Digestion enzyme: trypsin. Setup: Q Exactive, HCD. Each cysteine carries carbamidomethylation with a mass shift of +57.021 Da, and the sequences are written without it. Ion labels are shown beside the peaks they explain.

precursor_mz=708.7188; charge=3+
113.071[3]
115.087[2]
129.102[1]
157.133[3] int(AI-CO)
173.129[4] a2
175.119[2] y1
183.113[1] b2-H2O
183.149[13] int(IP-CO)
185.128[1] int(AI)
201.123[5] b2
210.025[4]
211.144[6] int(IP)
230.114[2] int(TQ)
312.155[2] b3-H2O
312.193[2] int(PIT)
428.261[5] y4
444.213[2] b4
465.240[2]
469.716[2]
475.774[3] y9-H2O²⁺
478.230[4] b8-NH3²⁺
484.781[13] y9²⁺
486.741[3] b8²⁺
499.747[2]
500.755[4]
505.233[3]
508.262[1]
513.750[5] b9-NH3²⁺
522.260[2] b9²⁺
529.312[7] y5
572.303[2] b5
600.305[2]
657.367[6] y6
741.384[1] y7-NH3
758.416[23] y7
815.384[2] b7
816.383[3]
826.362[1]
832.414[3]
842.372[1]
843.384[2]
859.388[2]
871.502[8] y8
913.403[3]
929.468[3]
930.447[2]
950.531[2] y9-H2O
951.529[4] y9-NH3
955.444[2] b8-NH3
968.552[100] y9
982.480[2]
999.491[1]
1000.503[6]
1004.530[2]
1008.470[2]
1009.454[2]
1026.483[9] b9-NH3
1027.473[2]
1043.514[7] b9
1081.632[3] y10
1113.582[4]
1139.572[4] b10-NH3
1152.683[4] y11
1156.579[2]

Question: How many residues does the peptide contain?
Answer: Peptide length = 19 residues.

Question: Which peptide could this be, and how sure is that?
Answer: ISENKNER[+0.9840]AIPITQTGPVR
Certainty: confident
Could also be: nothing close

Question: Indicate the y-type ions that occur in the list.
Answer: y1, y4, y5, y6, y7, y8, y9, y10 and y11.

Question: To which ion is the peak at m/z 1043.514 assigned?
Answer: m/z 1043.514 corresponds to b9, i.e. the first 9 residues (ISENKNERA), charge 1+.

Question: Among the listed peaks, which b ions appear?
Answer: b2, b4, b5, b7, b8 and b9.

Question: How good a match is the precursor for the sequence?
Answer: We calculate m/z 708.7184, so the error is +0.5 ppm.